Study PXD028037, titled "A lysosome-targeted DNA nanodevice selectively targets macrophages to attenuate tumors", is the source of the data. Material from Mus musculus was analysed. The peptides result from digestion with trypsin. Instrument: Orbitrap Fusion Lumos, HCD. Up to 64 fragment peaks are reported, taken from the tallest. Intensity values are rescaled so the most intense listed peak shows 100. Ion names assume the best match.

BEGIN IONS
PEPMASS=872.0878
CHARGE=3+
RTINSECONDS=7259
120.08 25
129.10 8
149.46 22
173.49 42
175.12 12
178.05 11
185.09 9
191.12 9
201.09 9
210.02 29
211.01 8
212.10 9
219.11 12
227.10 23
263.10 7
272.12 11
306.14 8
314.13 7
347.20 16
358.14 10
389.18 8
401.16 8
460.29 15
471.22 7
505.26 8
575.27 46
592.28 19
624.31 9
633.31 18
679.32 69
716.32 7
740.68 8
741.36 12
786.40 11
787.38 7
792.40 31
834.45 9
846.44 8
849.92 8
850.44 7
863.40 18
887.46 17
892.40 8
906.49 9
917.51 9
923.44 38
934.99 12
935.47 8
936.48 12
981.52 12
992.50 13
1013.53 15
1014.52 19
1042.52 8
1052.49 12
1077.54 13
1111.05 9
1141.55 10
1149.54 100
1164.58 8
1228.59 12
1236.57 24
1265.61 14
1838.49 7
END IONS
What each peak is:
- 120.08: imm. F
- 175.12: y(1)
- 185.09: internal SP
- 191.12: a(2)
- 201.09: internal EA
- 219.11: b(2)
- 227.10: internal PE
- 306.14: b(3)
- 314.13: internal SPE
- 358.14: internal PEM
- 389.18: b(4)-H2O
- 505.26: y(4)
- 575.27: y(10)++
- 592.28: y(5)
- 624.31: b(12)-H2O++
- 633.31: b(12)++
- 679.32: y(6)
- 792.40: y(7)
- 923.44: y(8)
- 936.48: b(9)
- 1052.49: y(9)
- 1149.54: y(10)
- 1236.57: y(11)
- 1265.61: b(12)
Candidate: AFSTSVSKQEAELSPEMISSGSWR, 99%
PTMs: none; Molecular formula: C112H176N30O40S; Calculated mass: 2613.2381 Da; Bonds covered: 13 of 23
Likely interfering peptide: LGTDESC[Carbamidomethyl]FNM[Oxidation]ILATR/2 at m/z 872.41, with y(3) 347.20, y(4) 460.29, y(7) 834.45, y(8) 981.52, y(9) 1141.55, y(10) 1228.59